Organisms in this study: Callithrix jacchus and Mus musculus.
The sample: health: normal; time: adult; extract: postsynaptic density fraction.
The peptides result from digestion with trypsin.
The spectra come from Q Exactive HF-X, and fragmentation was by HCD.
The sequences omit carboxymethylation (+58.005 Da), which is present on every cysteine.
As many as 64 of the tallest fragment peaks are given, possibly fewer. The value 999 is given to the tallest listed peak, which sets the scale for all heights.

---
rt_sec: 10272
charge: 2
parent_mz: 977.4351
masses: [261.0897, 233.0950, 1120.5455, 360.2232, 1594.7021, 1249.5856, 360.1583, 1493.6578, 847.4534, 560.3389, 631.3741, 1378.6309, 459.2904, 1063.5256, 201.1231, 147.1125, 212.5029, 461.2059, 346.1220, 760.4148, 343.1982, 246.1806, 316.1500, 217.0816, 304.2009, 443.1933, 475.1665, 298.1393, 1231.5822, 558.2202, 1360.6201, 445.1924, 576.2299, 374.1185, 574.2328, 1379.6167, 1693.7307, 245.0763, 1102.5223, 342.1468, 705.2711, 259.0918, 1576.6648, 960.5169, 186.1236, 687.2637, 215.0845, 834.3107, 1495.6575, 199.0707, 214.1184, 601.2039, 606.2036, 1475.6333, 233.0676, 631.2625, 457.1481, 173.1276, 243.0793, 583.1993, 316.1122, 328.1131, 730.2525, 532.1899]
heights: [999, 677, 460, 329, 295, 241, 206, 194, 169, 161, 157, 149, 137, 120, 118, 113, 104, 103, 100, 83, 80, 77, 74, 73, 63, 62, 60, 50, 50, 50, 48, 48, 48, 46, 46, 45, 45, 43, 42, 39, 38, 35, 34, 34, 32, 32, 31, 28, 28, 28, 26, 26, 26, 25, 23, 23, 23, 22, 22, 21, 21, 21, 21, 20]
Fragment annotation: 147.1125 (y1 +K) | 246.1806 (y2 +V) | 360.2232 (y3 +N) | 459.2904 (y4 +V) | 560.3389 (y5 +T) | 631.3741 (y6 +A) | 760.4148 (y7 +E) | 847.4534 (y8 +S) | 1063.5256 (y10 +SE) | 1120.5455 (y11 +G) | 1249.5856 (y12 +E) | 1378.6309 (y13 +E) | 1493.6578 (y14 +D) | 1594.7021 (y15 +T) | 261.0897 (b2 +CV) | 360.1583 (b3 +V) | 461.2059 (b4 +T) | 576.2299 (b5 +D) | 705.2711 (b6 +E) | 834.3107 (b7 +E) | 343.1982 (y3-NH3) | 1231.5822 (y12-H2O) | 1360.6201 (y13-H2O) | 1475.6333 (y14-H2O) | 243.0793 (b2-H2O) | 342.1468 (b3-H2O) | 443.1933 (b4-H2O) | 558.2202 (b5-H2O) | 687.2637 (b6-H2O) | 233.0950 (a2) | 173.1276 (int. VT-CO) | 186.1236 (int. VN-CO) | 199.0707 (int. TD-H2O) | 201.1231 (int. VT) | 214.1184 (int. VN) | 217.0816 (int. TD) | 245.0763 (int. DE) | 259.0918 (int. EE) | 298.1393 (int. VTD-H2O) | 316.1122 (int. EEG) | 316.1500 (int. VTD) | 328.1131 (int. TDE-H2O) | 346.1220 (int. TDE) | 374.1185 (int. DEE) | 445.1924 (int. VTDE) | 475.1665 (int. TDEE)
Candidate: CVVTDEEGSESEATVNVK, 0.99
Precursor mass error: +1.8 ppm
Cleavages seen: 15 of 17
Species: Callithrix jacchus
Residues whose order the peaks leave open: C1-V2, S9-E10